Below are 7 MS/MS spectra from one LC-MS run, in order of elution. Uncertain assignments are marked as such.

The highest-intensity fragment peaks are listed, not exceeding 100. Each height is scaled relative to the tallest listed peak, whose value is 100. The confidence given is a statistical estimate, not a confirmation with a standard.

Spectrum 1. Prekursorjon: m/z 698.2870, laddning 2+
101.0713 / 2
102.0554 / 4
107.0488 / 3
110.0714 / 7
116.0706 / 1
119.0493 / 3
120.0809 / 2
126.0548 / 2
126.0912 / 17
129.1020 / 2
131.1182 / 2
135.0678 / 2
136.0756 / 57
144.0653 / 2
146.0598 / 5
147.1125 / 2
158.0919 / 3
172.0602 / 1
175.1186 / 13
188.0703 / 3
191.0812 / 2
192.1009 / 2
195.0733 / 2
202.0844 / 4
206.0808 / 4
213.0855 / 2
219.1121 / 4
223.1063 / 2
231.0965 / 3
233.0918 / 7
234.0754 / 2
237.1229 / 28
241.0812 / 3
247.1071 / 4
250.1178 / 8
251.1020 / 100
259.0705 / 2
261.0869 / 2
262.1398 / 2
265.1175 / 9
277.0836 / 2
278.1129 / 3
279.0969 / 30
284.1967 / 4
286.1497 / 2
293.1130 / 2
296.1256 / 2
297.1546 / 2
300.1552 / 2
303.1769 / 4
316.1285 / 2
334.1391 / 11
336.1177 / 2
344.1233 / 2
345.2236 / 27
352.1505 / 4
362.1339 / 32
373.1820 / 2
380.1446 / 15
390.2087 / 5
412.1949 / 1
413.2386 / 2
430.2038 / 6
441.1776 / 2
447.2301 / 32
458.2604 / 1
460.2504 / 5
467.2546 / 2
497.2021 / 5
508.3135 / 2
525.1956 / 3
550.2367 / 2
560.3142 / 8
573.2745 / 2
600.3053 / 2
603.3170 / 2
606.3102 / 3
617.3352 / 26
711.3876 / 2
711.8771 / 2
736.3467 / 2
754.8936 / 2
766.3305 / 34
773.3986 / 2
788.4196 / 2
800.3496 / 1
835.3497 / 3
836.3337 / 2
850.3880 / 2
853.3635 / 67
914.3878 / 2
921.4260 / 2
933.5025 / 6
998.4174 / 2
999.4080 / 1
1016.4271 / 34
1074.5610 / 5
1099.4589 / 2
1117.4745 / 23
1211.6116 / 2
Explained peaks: 175.1186 y(1) +R; 303.1769 y(3) +GA; 390.2087 y(4) +S; 447.2301 y(5) +G; 560.3142 y(6) +I; 617.3352 y(7) +G; 766.3305 y(8) +C[+45.9877]; 853.3635 y(9) +S; 1016.4271 y(10) +Y; 1117.4745 y(11) +T; 279.0969 b(2) +DY; 380.1446 b(3) +T; 158.0919 y(1)-NH3; 286.1497 y(3)-NH3; 373.1820 y(4)-NH3; 430.2038 y(5)-NH3; 600.3053 y(7)-NH3; 835.3497 y(9)-H2O; 836.3337 y(9)-NH3; 998.4174 y(10)-H2O; 999.4080 y(10)-NH3; 1099.4589 y(11)-H2O; 550.2367 y(11)-H2O++; 261.0869 b(2)-H2O; 362.1339 b(3)-H2O; 525.1956 b(4)-H2O; 251.1020 a(2); 352.1505 a(3); 237.1229 int. YT-CO; 247.1071 int. YT-H2O; 265.1175 int. YT; 136.0756 immonium Y
Peptide: DYTYSC[+45.9877]GIGSGAR (probable, 90%)

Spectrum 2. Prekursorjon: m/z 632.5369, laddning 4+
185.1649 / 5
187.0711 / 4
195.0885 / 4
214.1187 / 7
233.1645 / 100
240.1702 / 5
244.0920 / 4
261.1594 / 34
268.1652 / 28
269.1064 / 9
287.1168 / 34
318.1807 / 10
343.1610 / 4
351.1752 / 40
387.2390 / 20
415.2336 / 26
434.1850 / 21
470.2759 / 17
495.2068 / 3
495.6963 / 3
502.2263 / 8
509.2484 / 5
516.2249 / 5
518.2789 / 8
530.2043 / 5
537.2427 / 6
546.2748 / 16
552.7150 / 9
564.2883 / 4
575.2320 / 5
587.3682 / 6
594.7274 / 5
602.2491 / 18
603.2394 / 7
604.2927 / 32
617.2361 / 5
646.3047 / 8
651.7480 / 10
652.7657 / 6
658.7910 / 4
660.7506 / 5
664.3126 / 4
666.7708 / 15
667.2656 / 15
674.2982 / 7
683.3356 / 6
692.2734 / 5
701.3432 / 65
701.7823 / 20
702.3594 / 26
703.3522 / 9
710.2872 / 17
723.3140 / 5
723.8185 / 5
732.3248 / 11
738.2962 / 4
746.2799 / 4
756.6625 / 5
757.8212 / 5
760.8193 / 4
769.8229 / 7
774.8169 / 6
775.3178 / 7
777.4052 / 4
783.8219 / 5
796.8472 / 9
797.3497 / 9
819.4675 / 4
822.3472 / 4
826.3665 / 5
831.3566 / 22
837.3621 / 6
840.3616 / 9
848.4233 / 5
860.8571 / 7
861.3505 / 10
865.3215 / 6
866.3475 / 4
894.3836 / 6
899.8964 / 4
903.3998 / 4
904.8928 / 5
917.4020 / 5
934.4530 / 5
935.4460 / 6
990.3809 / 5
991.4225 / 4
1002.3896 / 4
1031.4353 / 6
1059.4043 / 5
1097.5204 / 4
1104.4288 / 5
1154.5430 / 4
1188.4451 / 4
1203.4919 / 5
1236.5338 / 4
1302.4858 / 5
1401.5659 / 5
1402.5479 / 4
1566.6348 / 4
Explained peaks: 287.1168 y(2) +MH; 434.1850 y(3) +F; 604.2927 y(5) +GL; 701.3432 y(6) +P; 351.1752 y(6)++; 935.4460 y(8) +SF; 1236.5338 y(11) +GDE; 797.3497 y(14)++ +YGH; 723.3140 y(19)+++; 261.1594 b(2) +FI; 934.4530 b(8); 1097.5204 b(9) +Y; 1154.5430 b(10) +G; 646.3047 b(11)++ +H; 732.3248 b(13)++ +GD; 796.8472 b(14)++ +E; 840.3616 b(15)++ +S; 269.1064 y(2)-H2O; 723.8185 b(13)-NH3++; 831.3566 b(15)-H2O++; 904.8928 b(16)-H2O++; 233.1645 a(2); 187.0711 int. EG; 195.0885 int. GH; 214.1187 int. VN; 244.0920 int. NE; 268.1652 int. PGL; 318.1807 int. GLF; 343.1610 int. VNE; 415.2336 int. FPGL; 495.2068 int. GHHY; 546.2748 int. PGLFM
Peptide: FIVNEGHHYGHGDESFPGLFMH (secure, 99%)
Chemical formula: C116H155N31O32S; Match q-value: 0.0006; Termini: one end was not made by the enzyme

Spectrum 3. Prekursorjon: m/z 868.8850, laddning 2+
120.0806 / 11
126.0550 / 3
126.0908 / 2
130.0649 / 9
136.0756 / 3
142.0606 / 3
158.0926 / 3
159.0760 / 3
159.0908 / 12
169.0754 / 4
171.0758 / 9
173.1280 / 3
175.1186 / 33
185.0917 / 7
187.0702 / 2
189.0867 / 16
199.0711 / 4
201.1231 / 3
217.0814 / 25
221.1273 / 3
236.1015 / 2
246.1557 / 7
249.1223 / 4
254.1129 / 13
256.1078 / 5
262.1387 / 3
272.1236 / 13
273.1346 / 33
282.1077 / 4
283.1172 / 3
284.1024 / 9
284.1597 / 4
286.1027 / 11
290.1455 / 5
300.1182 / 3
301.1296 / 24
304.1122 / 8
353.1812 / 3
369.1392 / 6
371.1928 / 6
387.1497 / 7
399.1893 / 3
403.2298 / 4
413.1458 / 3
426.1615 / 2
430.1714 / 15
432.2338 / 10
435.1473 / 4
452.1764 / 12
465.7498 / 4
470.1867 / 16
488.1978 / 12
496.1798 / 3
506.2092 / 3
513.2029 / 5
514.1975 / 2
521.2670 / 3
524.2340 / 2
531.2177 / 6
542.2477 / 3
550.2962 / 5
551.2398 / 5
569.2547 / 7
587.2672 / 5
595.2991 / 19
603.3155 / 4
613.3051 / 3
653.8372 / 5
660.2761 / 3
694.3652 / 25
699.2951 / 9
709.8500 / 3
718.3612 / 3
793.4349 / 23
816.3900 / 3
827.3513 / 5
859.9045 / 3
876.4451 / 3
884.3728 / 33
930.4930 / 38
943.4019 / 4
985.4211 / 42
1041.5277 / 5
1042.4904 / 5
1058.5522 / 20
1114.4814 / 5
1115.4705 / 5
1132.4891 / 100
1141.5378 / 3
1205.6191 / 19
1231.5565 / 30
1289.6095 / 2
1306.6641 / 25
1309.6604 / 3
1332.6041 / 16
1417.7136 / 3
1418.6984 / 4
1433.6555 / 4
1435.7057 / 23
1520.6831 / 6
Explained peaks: 175.1186 y(1) +R; 290.1455 y(2) +D; 403.2298 y(3) +I; 550.2962 y(4) +F; 699.2951 y(5) +C[+45.9877]; 827.3513 y(6) +Q; 884.3728 y(7) +G; 985.4211 y(8) +T; 1132.4891 y(9) +F; 1231.5565 y(10) +V; 1332.6041 y(11) +T; 1433.6555 y(12) +T; 1520.6831 y(13) +S; 217.0814 b(2) +SE; 304.1122 b(3) +S; 506.2092 b(5) +TT; 158.0926 y(1)-NH3; 1114.4814 y(9)-H2O; 1115.4705 y(9)-NH3; 199.0711 b(2)-H2O; 286.1027 b(3)-H2O; 387.1497 b(4)-H2O; 488.1978 b(5)-H2O; 587.2672 b(6)-H2O; 189.0867 a(2); 159.0760 int. TG; 173.1280 int. TV-CO; 201.1231 int. TV; 221.1273 int. FT-CO; 249.1223 int. FT; 120.0806 immonium F
Peptide: SESTTVFTGQC[+45.9877]FIDR (probable, 90%)

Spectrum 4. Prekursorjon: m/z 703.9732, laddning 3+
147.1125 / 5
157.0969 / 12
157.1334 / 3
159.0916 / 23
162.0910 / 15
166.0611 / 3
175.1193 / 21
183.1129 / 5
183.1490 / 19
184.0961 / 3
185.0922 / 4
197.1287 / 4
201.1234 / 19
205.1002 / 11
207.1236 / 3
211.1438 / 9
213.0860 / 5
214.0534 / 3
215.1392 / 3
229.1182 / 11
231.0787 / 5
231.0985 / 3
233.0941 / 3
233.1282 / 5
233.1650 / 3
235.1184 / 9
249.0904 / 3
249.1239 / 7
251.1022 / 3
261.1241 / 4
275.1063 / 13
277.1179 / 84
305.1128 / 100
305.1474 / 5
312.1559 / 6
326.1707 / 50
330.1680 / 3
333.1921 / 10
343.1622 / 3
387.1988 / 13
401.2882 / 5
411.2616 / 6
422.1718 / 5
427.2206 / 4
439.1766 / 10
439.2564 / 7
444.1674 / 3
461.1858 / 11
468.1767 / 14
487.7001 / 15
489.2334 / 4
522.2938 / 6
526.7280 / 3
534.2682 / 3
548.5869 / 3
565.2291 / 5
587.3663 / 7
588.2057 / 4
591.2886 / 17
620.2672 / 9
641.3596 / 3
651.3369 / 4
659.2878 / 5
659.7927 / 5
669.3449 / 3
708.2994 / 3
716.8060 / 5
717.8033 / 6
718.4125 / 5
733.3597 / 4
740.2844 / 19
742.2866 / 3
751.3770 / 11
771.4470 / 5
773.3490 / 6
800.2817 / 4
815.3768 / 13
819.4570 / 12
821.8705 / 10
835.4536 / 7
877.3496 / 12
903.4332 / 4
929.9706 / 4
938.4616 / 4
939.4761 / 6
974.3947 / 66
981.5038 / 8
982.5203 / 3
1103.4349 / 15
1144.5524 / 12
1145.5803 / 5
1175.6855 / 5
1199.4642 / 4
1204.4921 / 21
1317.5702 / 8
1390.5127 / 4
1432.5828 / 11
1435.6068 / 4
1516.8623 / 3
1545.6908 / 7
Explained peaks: 175.1193 y(1) +R; 387.1988 y(3) +PD; 534.2682 y(4) +F; 591.2886 y(5) +G; 740.2844 y(6) +C[+45.9877]; 877.3496 y(7) +H; 439.1766 y(7)++; 974.3947 y(8) +P; 487.7001 y(8)++; 1103.4349 y(9) +E; 1204.4921 y(10) +T; 1317.5702 y(11) +L; 659.2878 y(11)++; 1432.5828 y(12) +D; 716.8060 y(12)++; 1545.6908 y(13) +L; 773.3490 y(13)++; 821.8705 y(14)++ +P; 305.1128 b(2) +[+26.0157]-YD; 468.1767 b(3) +Y; 565.2291 b(4) +P; 708.2994 y(12)-NH3++; 162.0910 a(1); 277.1179 a(2); 183.1490 int. PL-CO; 185.0922 int. PD-CO; 197.1287 int. LT-H2O; 201.1234 int. LD-CO; 207.1236 int. PH-CO; 211.1438 int. PL; 213.0860 int. PD; 215.1392 int. LT; 229.1182 int. LD; 231.0985 int. TE; 233.1282 int. YP-CO; 235.1184 int. PH; 261.1241 int. YP; 312.1559 int. DLT-H2O; 326.1707 int. PLD; 330.1680 int. DLT; 439.2564 int. PLDL; 489.2334 int. DYPL; 588.2057 int. PHC[+45.9877]GF; 669.3449 int. PLDLTE; 659.7927 y(11)++ isotope
Peptide: [+26.0157]-YDYPLDLTEPHC[+45.9877]GFPDR (uncertain, 40%); or anything else (uncertain, 60%)

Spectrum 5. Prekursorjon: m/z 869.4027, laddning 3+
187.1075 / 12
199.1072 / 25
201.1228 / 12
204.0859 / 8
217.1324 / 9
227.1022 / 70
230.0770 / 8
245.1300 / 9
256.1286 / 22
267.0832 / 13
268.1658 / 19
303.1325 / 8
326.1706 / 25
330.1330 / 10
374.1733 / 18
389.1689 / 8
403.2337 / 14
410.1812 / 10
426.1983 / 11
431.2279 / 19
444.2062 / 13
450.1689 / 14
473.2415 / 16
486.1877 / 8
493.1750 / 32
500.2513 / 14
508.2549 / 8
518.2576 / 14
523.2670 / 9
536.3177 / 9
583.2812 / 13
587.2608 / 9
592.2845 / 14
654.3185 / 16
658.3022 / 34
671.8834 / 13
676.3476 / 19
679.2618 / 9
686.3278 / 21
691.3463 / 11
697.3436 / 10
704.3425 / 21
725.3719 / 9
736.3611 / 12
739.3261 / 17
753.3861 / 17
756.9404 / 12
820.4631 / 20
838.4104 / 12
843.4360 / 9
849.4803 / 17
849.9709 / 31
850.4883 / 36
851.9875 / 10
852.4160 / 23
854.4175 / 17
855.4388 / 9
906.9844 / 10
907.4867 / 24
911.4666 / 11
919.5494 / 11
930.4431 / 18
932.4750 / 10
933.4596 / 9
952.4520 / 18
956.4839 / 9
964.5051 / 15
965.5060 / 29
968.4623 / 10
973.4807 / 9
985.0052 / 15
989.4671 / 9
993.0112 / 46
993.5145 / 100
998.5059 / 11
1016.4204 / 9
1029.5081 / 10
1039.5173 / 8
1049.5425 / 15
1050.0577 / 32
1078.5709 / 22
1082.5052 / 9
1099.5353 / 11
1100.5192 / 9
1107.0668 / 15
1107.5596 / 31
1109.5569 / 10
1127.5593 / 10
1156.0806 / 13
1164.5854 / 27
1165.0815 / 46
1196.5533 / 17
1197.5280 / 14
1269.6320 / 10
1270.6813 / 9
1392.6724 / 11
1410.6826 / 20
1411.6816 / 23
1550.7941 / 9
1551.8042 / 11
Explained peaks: 267.0832 y(2) +VC[+45.9877]; 493.1750 y(4) +PE; 679.2618 y(5) +W; 1196.5533 y(22)++; 587.2608 b(5); 658.3022 b(6) +A; 854.4175 b(8) +PV; 968.4623 b(10) +GG; 1082.5052 b(11) +N; 592.2845 b(12)++ +T; 1410.6826 b(14) +QV; 326.1706 b(3)-NH3; 583.2812 b(12)-H2O++; 1392.6724 b(14)-H2O; 697.3436 b(14)-NH3++; 187.1075 a(2); 1411.6816 b(14) isotope
Peptide: DVKDEAPVGGNTQVPGIYSWPEVC[+45.9877] (probable, 90%)

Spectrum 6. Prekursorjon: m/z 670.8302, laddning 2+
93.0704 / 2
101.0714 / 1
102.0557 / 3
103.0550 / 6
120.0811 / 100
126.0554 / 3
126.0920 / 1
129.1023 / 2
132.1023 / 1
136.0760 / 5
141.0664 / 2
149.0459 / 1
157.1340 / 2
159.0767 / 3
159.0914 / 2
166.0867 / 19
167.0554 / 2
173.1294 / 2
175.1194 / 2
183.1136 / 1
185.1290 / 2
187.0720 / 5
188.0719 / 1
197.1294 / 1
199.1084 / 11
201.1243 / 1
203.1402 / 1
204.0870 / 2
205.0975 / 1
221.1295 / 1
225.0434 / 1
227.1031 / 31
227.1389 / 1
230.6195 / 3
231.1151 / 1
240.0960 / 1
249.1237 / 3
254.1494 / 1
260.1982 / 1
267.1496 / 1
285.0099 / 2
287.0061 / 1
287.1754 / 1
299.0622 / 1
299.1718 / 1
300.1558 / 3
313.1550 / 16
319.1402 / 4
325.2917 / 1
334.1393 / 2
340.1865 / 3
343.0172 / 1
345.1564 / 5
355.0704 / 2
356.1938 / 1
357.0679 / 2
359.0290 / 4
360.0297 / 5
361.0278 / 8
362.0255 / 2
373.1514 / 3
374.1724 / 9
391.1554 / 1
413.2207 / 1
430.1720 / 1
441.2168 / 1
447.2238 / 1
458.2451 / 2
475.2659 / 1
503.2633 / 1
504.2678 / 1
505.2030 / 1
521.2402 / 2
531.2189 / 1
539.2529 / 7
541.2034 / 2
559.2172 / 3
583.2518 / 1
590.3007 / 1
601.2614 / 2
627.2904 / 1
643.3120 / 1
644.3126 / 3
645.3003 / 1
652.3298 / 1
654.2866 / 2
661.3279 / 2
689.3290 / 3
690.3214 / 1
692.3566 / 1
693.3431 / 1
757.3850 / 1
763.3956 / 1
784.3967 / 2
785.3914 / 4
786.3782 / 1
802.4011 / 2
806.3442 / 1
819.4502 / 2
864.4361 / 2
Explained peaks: 166.0867 y(1) +F; 313.1550 y(2) +F; 539.2529 y(4) +PE; 652.3298 y(5) +I; 185.1290 b(2) +LA; 299.1718 b(3) +N; 356.1938 b(4) +G; 503.2633 b(5) +F; 689.3290 b(7) +GE; 521.2402 y(4)-H2O; 784.3967 b(8)-H2O; 785.3914 b(8)-NH3; 157.1340 a(2); 475.2659 a(5); 661.3279 a(7); 159.0767 int. GE-CO; 187.0720 int. GE; 199.1084 int. PE-CO; 205.0975 int. GF; 227.1031 int. PE; 300.1558 int. GEI; 319.1402 int. NGF; 334.1393 int. FGE; 340.1865 int. EIP; 374.1724 int. PEF; 447.2238 int. FGEI; 102.0557 immonium E; 120.0811 immonium F
Peptide: LANGFGEIPEFF (secure, 99%)
Chemical formula: C65H89N13O18; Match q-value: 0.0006; Termini: one end was not made by the enzyme

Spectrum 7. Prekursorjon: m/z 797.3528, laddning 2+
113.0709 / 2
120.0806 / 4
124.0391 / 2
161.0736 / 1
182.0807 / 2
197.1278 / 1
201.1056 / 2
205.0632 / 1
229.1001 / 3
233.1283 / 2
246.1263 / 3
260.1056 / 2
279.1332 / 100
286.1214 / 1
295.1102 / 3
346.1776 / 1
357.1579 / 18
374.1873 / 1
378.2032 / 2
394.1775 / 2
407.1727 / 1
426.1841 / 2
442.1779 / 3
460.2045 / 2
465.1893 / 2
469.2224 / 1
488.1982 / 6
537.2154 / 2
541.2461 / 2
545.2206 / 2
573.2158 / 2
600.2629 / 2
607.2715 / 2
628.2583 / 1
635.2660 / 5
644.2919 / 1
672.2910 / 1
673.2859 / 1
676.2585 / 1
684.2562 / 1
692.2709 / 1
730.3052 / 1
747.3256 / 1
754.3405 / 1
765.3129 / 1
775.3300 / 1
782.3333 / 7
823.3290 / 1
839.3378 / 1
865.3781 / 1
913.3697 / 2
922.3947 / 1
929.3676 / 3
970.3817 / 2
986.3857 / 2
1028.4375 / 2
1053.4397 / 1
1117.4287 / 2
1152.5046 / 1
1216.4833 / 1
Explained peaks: 182.0807 y(1) +Y; 279.1332 y(2) +P; 378.2032 y(3) +V; 286.1214 b(3) +GMP; 545.2206 b(5) +MQ; 676.2585 b(6) +M; 823.3290 b(7) +F; 1117.4287 b(9) +FM[Oxidation]; 1053.4397 b(9)-CH4SO; 1152.5046 b(10)-CH4SO; 161.0736 a(2); 197.1278 int. VP; 201.1056 int. MP-CO; 229.1001 int. MP; 260.1056 int. MQ; 295.1102 int. FM[Oxidation]; 346.1776 int. M[Oxidation]VV; 357.1579 int. PMQ; 394.1775 int. FM[Oxidation]V; 407.1727 int. QMF; 426.1841 int. MFF; 442.1779 int. FFM[Oxidation]; 488.1982 int. MPMQ; 541.2461 int. FFM[Oxidation]V; 573.2158 int. MFFM[Oxidation]; 635.2660 int. PMQMF; 782.3333 int. PMQMFF; 120.0806 immonium F
Peptide: GMPMQMFFM[Oxidation]VVPY (probable, 95%)
Chemical formula: C74H108N14O17S4; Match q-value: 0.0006; Termini: one end was not made by the enzyme

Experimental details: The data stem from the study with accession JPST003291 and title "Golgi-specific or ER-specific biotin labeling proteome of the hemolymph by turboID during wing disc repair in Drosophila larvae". Sample species: Drosophila melanogaster. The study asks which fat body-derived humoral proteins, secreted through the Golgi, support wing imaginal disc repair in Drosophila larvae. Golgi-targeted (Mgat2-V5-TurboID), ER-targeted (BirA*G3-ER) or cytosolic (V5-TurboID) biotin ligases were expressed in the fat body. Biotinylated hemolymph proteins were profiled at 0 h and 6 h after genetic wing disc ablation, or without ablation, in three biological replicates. Sample details: material: larval hemolymph; genotype: fat body Mgat2-V5-TurboID (Golgi-targeted); treatment: wing disc ablation. enzyme=trypsin. Recorded with HCD fragmentation (instrument: Q Exactive).